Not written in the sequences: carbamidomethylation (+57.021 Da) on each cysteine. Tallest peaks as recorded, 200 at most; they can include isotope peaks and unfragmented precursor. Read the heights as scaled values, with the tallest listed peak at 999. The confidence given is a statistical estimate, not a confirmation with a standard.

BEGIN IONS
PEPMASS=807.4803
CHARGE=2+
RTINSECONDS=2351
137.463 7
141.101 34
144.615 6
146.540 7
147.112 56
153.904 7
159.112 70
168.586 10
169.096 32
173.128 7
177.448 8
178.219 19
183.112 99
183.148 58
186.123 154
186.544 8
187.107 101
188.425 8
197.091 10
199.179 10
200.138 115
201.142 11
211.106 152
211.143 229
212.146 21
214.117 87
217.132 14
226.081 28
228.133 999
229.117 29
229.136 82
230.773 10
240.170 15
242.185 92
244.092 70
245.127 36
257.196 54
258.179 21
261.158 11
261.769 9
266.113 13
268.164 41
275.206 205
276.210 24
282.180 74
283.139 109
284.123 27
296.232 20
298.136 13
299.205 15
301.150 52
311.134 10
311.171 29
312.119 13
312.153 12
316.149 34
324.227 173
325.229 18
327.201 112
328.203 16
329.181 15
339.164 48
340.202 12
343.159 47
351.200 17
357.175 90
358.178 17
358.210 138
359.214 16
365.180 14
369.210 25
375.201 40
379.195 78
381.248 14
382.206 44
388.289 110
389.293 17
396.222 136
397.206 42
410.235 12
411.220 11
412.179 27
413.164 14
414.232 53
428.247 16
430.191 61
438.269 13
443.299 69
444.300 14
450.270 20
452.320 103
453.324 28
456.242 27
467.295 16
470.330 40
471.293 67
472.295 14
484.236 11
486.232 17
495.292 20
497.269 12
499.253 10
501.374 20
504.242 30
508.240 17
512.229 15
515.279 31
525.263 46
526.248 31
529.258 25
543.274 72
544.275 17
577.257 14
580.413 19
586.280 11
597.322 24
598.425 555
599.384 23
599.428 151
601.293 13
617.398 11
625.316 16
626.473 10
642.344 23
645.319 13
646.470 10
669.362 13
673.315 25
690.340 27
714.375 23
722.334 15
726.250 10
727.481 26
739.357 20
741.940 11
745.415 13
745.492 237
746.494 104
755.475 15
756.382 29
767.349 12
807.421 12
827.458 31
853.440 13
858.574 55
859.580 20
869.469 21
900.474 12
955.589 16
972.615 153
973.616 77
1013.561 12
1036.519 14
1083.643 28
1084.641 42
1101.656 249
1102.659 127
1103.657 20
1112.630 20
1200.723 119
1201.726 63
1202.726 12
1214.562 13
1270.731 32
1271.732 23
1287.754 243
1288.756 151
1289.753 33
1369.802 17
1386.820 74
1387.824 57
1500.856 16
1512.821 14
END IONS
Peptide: INVSVENIFPLIKK
Estimated confidence: 99%
Modified residues: none
Monoisotopic mass: 1612.9552 Da
Error: -5.7 ppm
Intensity explained: 80%
Protein's organism: Flavobacterium johnsoniae
Measured neutral mass: 1612.946 Da
Residues whose order the peaks leave open: none
Interpreted peaks: 147.112: y(1), 275.206: y(2), 388.289: y(3), 501.374: y(4), 598.425: y(5), 745.492: y(6), 858.574: y(7), 972.615: y(8), 1101.656: y(9), 1200.723: y(10), 1287.754: y(11), 1386.820: y(12), 1500.856: y(13), 228.133: b(2), 327.201: b(3), 414.232: b(4), 642.344: b(6), 756.382: b(7), 869.469: b(8), 257.196: y(2)-H2O, 258.179: y(2)-NH3, 955.589: y(8)-NH3, 1083.643: y(9)-H2O, 1084.641: y(9)-NH3, 1270.731: y(11)-NH3, 1369.802: y(12)-NH3, 741.940: y(13)-H2O(2+), 211.106: b(2)-NH3, 396.222: b(4)-H2O, 397.206: b(4)-NH3, 495.292: b(5)-H2O, 625.316: b(6)-NH3, 739.357: b(7)-NH3, 200.138: a(2), 299.205: a(3), 159.112: internal VS-CO, 169.096: internal VS-H2O, 183.148: internal PL-CO, 186.123: internal NV-CO, 187.107: internal VS, 211.143: internal PL, 214.117: internal NV, 217.132: internal FP-CO, 226.081: internal EN-H2O, 229.117: internal VE, 242.185: internal IK, 244.092: internal EN, 245.127: internal FP, 261.158: internal IF, 283.139: internal NVS-H2O, 298.136: internal SVE-H2O, 301.150: internal NVS, 316.149: internal SVE, 324.227: internal PLI, 339.164: internal ENI-H2O, 343.159: internal VEN, 357.175: internal ENI, 358.210: internal IFP, 375.201: internal NIF, 430.191: internal SVEN, 452.320: internal PLIK, 456.242: internal VENI, 471.293: internal IFPL, 504.242: internal ENIF, 201.142: a(2)+i, 212.146: internal PL+i, 229.136: b(2)+i, 276.210: y(2)+i, 325.229: internal PLI+i, 328.203: b(3)+i, 358.178: internal ENI+i, 359.214: internal IFP+i, 389.293: y(3)+i, 453.324: internal PLIK+i, 472.295: internal IFPL+i, 599.428: y(5)+i, 746.494: y(6)+i, 859.580: y(7)+i, 973.616: y(8)+i, 1102.659: y(9)+i, 1103.657: y(9)+2i, 1201.726: y(10)+i, 1202.726: y(10)+2i, 1271.732: y(11)-NH3+i, 1288.756: y(11)+i, 1289.753: y(11)+2i, 1387.824: y(12)+i

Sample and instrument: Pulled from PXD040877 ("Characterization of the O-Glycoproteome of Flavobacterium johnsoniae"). Species of origin: Flavobacterium johnsoniae UW101. The proteins were cleaved with trypsin. These spectra were measured on Orbitrap Fusion Lumos.